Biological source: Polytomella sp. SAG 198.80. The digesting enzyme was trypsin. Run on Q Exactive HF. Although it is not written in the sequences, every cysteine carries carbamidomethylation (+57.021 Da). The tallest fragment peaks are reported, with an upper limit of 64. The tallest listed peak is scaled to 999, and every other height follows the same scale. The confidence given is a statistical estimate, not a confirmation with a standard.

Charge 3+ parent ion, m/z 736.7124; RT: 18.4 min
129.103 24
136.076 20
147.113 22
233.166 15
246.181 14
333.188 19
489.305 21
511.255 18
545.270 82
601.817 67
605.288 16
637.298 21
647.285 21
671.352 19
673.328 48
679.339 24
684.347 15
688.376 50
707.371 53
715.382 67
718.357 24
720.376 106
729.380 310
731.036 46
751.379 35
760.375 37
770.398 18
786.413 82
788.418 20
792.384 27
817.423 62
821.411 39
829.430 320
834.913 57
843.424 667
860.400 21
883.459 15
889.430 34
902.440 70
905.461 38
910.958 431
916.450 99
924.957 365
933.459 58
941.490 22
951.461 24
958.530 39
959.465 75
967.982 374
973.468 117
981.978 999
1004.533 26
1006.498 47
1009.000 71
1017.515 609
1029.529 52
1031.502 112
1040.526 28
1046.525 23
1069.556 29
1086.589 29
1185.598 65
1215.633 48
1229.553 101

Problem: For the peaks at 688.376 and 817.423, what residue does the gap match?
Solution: Taking the difference yields 129.047, in agreement with glutamate (E), residue mass 129.043.

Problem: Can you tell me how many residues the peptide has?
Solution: Length: 19 residues.

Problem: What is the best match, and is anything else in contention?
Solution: RGVVFEETQRPGTPMYNVK, probability 0.99

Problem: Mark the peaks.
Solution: y1+ (147.113) | y2+ (246.181) | y6+ (751.379) | y9+ (1006.498) | b6+ (688.376) | b7+ (817.423) | b9+ (1046.525) | b10++ (601.817) | b13++ (729.380) | b15++ (843.424) | b16++ (924.957) | b17++ (981.978) | b18++ (1031.502) | y1-H2O+ (129.103) | y5-NH3+ (637.298) | y18-H2O++ (1017.515) | b6-NH3+ (671.352) | b10-NH3+ (1185.598) | b13-H2O++ (720.376) | b15-NH3++ (834.913) | b16-NH3++ (916.450) | b17-NH3++ (973.468) | prec-NH3+++ (731.036) | internal-PGTPMY (647.285) | immonium Y (136.076)

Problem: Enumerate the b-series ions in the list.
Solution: b6, b7, b9, b10, b13, b15, b16, b17 and b18.

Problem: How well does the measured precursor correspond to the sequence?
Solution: Calc. m/z 736.7125, error -0.2 ppm.

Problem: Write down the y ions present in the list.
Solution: y1, y2, y6 and y9.

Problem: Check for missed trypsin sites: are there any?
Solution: 1: after R1.